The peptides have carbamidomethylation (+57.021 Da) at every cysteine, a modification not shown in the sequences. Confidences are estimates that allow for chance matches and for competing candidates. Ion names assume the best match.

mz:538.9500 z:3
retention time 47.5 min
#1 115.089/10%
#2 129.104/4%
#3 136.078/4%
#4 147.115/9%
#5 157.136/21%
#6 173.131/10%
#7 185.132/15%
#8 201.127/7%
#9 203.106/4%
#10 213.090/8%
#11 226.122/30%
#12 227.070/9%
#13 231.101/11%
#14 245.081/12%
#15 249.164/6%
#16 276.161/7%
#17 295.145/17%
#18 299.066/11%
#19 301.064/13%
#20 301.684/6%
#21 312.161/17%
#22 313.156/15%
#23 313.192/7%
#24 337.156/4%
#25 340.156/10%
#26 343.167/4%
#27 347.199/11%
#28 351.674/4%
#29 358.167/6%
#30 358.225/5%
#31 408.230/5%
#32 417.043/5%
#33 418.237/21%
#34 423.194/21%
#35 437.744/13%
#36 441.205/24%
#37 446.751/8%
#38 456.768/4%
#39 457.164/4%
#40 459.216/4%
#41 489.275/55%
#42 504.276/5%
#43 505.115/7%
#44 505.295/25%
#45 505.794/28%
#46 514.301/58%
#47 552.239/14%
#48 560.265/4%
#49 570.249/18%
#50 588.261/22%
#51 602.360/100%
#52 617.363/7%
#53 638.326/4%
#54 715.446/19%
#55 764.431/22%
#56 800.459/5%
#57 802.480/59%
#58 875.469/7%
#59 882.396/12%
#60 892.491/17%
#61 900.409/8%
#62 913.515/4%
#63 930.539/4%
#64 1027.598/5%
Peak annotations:
ion	m/z
y1 +K	147.115
y2 +E	276.161
y3 +A	347.199
y4 +A	418.237
y5 +A	489.275
y6 +L	602.360
y6²⁺	301.684
y7 +I	715.446
y7²⁺	358.225
y8 +S	802.480
y9 +Q	930.539
y10 +P	1027.598
y10²⁺	514.301
b2 +ED	245.081
b3 +I	358.167
b4 +T	459.216
b5 +E	588.261
b8 +PQS	900.409
y1-H2O	129.104
y9-NH3	913.515
y9-H2O²⁺	456.768
y10-H2O²⁺	505.295
b2-H2O	227.070
b3-H2O	340.156
b4-H2O	441.205
b5-H2O	570.249
b8-H2O	882.396
a5	560.265
internal LA-CO	157.136
internal SI-CO	173.131
internal LA	185.132
internal SI	201.127
internal TE-CO	203.106
internal TE-H2O	213.090
internal PQ	226.122
internal TE	231.101
internal PQS-H2O	295.145
internal PQS	313.156
internal AAAE	343.167
y10-H2O²⁺ iso1	505.794
Interpretation: EDITEPQSILAAAEK
Certainty: secure, 99%
Alternatives: -
Chemical formula: C69H115N17O27 | Precursor mass error: +8.3 ppm | Cleavages seen: 13 of 14 | Source protein: Glutathione S-transferase kappa 1 (GSTK1, Q9Y2Q3) | Position in protein: 130-144 | Neutral mass: 1613.828 Da

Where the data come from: Source species: Homo sapiens. Which fragmentation method? HCD.